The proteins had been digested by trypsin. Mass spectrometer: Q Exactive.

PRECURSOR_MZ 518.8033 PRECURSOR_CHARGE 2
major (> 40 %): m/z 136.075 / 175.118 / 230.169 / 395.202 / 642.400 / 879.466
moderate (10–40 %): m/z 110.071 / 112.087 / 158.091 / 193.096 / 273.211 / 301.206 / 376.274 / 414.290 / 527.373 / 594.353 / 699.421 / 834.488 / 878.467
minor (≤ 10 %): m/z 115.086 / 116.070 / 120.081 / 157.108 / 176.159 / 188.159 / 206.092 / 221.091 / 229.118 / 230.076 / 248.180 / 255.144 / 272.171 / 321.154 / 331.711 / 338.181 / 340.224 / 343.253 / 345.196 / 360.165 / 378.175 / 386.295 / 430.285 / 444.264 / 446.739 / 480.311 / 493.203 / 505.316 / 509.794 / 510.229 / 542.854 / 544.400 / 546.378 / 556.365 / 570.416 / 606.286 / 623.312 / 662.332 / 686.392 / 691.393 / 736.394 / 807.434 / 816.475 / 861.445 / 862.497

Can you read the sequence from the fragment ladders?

A precursor at m/z 518.8033 with charge 2+ means a neutral mass of 1035.592 Da.

The y series goes from the C-terminus, and its starting value is water plus a proton (19.018):
y1 175.118: +156.100 = R
y2 338.181: +163.063 = Y
y3 395.202: +57.021 = G
y4 510.229: +115.027 = D
y5 623.312: +113.083 = L/I
y6 736.394: +113.082 = L/I
Step from the last y ion to MH+: 300.21 = A with the terminal +229.16

Here is the b series, read from the N-terminus and starting from a proton (1.007):
b1 301.206: +300.199 = A with the terminal +229.16
b2 414.290: +113.084 = L/I
b3 527.373: +113.083 = L/I
b4 642.400: +115.027 = D
b5 699.421: +57.021 = G
Mass difference, last b ion to MH+ minus H2O: 319.17 = a gap that could be R + Y

The spectrum matches [TMT6plex]-AILDGYR, whose calculated mass is 1035.592 Da. The ladders do not distinguish L from I.

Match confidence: confident, 99%
Annotated peaks: y1 at 175.118, y2 at 338.181, y3 at 395.202, y4 at 510.229, y5 at 623.312, y6 at 736.394, b1 at 301.206, b2 at 414.290, b3 at 527.373, b4 at 642.400, b5 at 699.421, y1-H2O at 157.108, y1-NH3 at 158.091, y2-NH3 at 321.154, y3-NH3 at 378.175, y4-NH3 at 493.203, y5-NH3 at 606.286, a1 at 273.211, a2 at 386.295, p-H2O^2+ at 509.794, internal GY-CO at 193.096, internal GY at 221.091, internal LD at 229.118, imm. R-NH3 at 112.087, imm. Y at 136.075, intact tag at 230.169